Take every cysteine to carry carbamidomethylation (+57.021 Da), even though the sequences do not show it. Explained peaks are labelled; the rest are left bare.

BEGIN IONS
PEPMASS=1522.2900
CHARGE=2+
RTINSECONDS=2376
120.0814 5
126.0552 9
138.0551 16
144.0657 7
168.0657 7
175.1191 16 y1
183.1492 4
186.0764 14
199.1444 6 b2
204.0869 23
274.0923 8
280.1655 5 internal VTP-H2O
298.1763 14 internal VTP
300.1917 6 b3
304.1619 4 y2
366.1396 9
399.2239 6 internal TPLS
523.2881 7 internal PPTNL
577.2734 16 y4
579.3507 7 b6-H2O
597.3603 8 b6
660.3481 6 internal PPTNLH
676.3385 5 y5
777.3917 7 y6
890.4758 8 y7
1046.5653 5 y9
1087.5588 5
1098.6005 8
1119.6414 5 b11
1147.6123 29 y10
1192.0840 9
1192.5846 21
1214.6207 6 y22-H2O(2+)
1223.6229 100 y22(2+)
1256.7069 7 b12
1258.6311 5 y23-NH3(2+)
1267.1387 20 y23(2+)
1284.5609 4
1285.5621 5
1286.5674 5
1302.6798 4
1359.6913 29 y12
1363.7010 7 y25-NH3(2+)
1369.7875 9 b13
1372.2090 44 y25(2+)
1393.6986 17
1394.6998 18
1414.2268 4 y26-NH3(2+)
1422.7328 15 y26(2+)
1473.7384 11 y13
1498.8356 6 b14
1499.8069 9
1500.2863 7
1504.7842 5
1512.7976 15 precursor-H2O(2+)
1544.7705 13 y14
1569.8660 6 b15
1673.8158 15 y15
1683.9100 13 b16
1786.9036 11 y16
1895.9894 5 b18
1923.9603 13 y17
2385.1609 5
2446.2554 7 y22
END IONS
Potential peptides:
#1 VVTPLSPPTNLHLEANPDTGVLTVSWER picked at isotope +1: 90%
Monoisotopic mass: 3041.5822 Da
Explained intensity: 70%
Bond coverage: 18 of 27
Order not fixed by the main ion series: P4-L5, P7-L11, P17-D18, G20-V21, S25-W26

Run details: organism=Homo sapiens. Experimental condition: material: blood plasma; clinical group: obesity; extract: undepleted plasma digest. Digested with trypsin. Dissociation method: HCD.